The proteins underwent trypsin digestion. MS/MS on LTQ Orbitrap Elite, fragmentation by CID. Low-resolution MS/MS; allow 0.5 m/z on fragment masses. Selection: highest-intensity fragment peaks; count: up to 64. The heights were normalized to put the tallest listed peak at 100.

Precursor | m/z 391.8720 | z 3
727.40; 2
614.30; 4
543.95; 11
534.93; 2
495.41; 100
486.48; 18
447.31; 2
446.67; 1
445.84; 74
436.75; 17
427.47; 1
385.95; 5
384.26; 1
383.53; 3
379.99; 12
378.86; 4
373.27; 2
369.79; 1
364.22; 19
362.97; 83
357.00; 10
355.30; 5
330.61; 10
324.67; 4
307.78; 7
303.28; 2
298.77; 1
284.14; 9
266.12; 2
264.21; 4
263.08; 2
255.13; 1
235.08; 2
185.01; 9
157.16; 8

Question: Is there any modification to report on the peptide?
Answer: No, none.

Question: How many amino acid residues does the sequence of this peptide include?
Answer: The peptide is 11 residues long.

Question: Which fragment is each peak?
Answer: 264.21 y5^2; 614.30 y6; 307.78 y6^2; 727.40 y7; 445.84 y8^2; 495.41 y9^2; 330.61 y9^3; 543.95 y10^2; 362.97 y10^3; 185.01 b2; 284.14 b3; 355.30 y7-H2O^2; 486.48 y9-H2O^2; 357.00 y10-H2O^3; 266.12 b3-H2O; 385.95 prec-H2O^3

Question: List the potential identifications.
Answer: SPVYISHSAGR
Reliability: confident, 99%

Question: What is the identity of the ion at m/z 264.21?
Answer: What appears at m/z 264.21 is y5^2, namely the last 5 residues (HSAGR), charge 2+.

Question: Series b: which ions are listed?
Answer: b2 and b3.